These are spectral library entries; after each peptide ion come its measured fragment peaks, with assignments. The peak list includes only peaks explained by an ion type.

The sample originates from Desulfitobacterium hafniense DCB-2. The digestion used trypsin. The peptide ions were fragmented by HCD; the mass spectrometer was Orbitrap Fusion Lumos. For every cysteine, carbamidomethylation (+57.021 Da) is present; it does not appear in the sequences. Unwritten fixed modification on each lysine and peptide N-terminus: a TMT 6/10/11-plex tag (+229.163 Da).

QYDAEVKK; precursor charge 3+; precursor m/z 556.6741
	mz: 230.172, ab: 100, assignment: tag ion
	mz: 330.237, ab: 14, assignment: a1
	mz: 358.232, ab: 27, assignment: b1
	mz: 376.279, ab: 31, assignment: y1
	mz: 416.808, ab: 10, assignment: y3(2+)
	mz: 516.849, ab: 29, assignment: y5(2+)
	mz: 521.297, ab: 7, assignment: b2
	mz: 636.325, ab: 44, assignment: b3
	mz: 655.894, ab: 15, assignment: y7(2+)
	mz: 707.363, ab: 9, assignment: b4
	mz: 836.405, ab: 23, assignment: b5
	mz: 935.474, ab: 9, assignment: b6
ID confidence: 0.99

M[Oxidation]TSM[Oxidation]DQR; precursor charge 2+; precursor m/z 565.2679
	mz: 158.094, ab: 3, assignment: y1-NH3
	mz: 175.121, ab: 11, assignment: y1
	mz: 230.172, ab: 7, assignment: tag ion
	mz: 285.170, ab: 4, assignment: y2-H2O
	mz: 286.154, ab: 10, assignment: y2-NH3
	mz: 303.180, ab: 100, assignment: y2
	mz: 652.278, ab: 9, assignment: y5
ID confidence: 0.98

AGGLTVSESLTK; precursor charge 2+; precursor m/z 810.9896
	mz: 230.172, ab: 100, assignment: tag ion
	mz: 273.215, ab: 20, assignment: a1
	mz: 301.210, ab: 23, assignment: b1
	mz: 358.232, ab: 15, assignment: b2
	mz: 376.280, ab: 35, assignment: y1
	mz: 387.259, ab: 9, assignment: a3
	mz: 415.255, ab: 36, assignment: b3
	mz: 477.329, ab: 32, assignment: y2
	mz: 500.345, ab: 35, assignment: a4
	mz: 528.340, ab: 38, assignment: b4
	mz: 590.414, ab: 12, assignment: y3
	mz: 601.393, ab: 13, assignment: a5
	mz: 611.378, ab: 12, assignment: b5-H2O
	mz: 629.389, ab: 58, assignment: b5
	mz: 677.447, ab: 27, assignment: y4
	mz: 700.463, ab: 13, assignment: a6
	mz: 710.447, ab: 9, assignment: b6-H2O
	mz: 728.458, ab: 27, assignment: b6
	mz: 801.985, ab: 7, assignment: p-H2O(2+)
	mz: 806.490, ab: 12, assignment: y5
	mz: 815.491, ab: 19, assignment: b7
	mz: 893.524, ab: 34, assignment: y6
	mz: 916.539, ab: 11, assignment: a8
	mz: 926.524, ab: 7, assignment: b8-H2O
	mz: 944.534, ab: 26, assignment: b8
	mz: 992.593, ab: 13, assignment: y7
	mz: 1003.573, ab: 8, assignment: a9
	mz: 1013.557, ab: 11, assignment: b9-H2O
	mz: 1031.568, ab: 28, assignment: b9
	mz: 1093.641, ab: 14, assignment: y8
	mz: 1144.652, ab: 8, assignment: b10
	mz: 1320.770, ab: 11, assignment: y11
ID confidence: 0.99

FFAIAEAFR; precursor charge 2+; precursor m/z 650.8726
	mz: 120.082, ab: 36, assignment: imm. F
	mz: 158.094, ab: 15, assignment: y1-NH3
	mz: 175.121, ab: 51, assignment: y1
	mz: 191.120, ab: 10, assignment: FA-CO internal
	mz: 219.115, ab: 12, assignment: FA internal
	mz: 230.172, ab: 100, assignment: tag ion
	mz: 272.127, ab: 12, assignment: AEA internal
	mz: 305.164, ab: 27, assignment: y2-NH3
	mz: 349.247, ab: 10, assignment: a1
	mz: 376.198, ab: 12, assignment: y3-NH3
	mz: 377.242, ab: 30, assignment: b1
	mz: 393.228, ab: 27, assignment: y3
	mz: 524.312, ab: 25, assignment: b2
	mz: 593.310, ab: 14, assignment: y5
	mz: 595.350, ab: 62, assignment: b3
	mz: 680.438, ab: 10, assignment: a4
	mz: 706.395, ab: 16, assignment: y6
	mz: 708.435, ab: 29, assignment: b4
	mz: 779.474, ab: 42, assignment: b5
	mz: 908.517, ab: 27, assignment: b6
	mz: 924.500, ab: 28, assignment: y8
	mz: 979.554, ab: 16, assignment: b7
ID confidence: 0.99

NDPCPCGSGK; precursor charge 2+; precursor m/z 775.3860
	mz: 133.044, ab: 3, assignment: imm. C(cam)
	mz: 230.098, ab: 10, assignment: PC-CO internal
	mz: 230.172, ab: 59, assignment: tag ion
	mz: 258.093, ab: 12, assignment: PC internal
	mz: 316.221, ab: 11, assignment: a1
	mz: 344.216, ab: 25, assignment: b1
	mz: 376.279, ab: 7, assignment: y1
	mz: 402.148, ab: 4, assignment: PCGS internal
	mz: 433.302, ab: 14, assignment: y2
	mz: 442.218, ab: 5, assignment: b2-NH3
	mz: 459.245, ab: 100, assignment: b2
	mz: 520.334, ab: 9, assignment: y3
	mz: 556.299, ab: 5, assignment: b3
	mz: 577.357, ab: 19, assignment: y4
	mz: 688.335, ab: 16, assignment: a4
	mz: 716.330, ab: 12, assignment: b4
	mz: 737.388, ab: 11, assignment: y5
	mz: 816.431, ab: 3, assignment: y6-H2O
	mz: 834.442, ab: 62, assignment: y6
	mz: 994.473, ab: 13, assignment: y7
	mz: 1091.527, ab: 48, assignment: y8
	mz: 1206.554, ab: 4, assignment: y9
ID confidence: 0.99